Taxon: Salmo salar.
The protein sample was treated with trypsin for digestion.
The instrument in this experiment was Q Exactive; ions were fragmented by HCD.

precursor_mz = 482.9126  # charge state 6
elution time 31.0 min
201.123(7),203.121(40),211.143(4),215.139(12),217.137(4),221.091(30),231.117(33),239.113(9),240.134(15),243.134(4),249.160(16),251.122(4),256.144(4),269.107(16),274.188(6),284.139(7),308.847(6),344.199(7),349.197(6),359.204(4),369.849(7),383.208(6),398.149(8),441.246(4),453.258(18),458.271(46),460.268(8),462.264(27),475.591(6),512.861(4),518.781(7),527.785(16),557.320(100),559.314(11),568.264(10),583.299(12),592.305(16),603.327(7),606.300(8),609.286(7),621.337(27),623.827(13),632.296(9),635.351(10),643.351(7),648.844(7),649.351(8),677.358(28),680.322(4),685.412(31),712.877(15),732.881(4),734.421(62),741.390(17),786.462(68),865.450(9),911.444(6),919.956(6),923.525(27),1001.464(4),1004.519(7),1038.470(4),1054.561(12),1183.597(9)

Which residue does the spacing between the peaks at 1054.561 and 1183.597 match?
Gap of 129.036 observed, consistent with residue mass 129.043 for glutamate (E).

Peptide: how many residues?
Residues: 26.

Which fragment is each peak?
211.143 is int LP, 215.139 is int LE-CO, 221.091 is b2, 239.113 is int HT, 240.134 is int PAA, 243.134 is int LE, 256.144 is int PW-CO, 269.107 is int MH, 274.188 is y2, 284.139 is int PW, 383.208 is int PWV, 398.149 is int EMH, 453.258 is y7-H2O++, 460.268 is y3, 462.264 is y7++, 475.591 is y12+++, 518.781 is y8-H2O++, 527.785 is y8++, 557.320 is y4, 583.299 is y9-H2O++, 592.305 is y9++, 648.844 is y10++, 649.351 is y10++ 13C, 677.358 is y11++, 685.412 is y5, 712.877 is y12++, 732.881 is y13-NH3++, 741.390 is y13++, 786.462 is y6, 911.444 is b18-NH3++, 919.956 is b18++, 923.525 is y7, 1054.561 is y8, 1183.597 is y9

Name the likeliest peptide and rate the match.
GYLPAASEKHGNWGAGLEMHTKPWVR 99%
Further peaks fit a co-eluting peptide: VMLYPSRV (2+, m/z 482.77): 231.117 is b2, 344.199 is b3, 458.271 is y4, 621.337 is y5, 734.421 is y6